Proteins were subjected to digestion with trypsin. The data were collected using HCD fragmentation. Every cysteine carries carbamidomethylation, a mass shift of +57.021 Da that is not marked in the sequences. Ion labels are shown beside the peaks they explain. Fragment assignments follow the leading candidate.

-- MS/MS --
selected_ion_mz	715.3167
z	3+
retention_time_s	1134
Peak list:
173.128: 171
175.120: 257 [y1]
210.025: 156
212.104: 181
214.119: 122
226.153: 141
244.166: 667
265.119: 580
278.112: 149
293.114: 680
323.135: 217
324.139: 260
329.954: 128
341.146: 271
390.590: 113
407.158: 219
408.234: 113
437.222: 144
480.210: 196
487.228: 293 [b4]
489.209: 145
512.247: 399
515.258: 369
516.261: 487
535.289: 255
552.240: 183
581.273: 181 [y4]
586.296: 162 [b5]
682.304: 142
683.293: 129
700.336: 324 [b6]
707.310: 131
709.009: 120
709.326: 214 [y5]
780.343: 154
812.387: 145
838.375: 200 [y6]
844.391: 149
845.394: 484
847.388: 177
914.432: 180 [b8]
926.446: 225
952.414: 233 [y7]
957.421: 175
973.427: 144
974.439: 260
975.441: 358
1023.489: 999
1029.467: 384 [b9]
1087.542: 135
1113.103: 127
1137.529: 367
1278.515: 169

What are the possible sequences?
RTDNVNVDDYNEQNYER, 99%

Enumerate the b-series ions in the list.
b4, b5, b6, b8 and b9.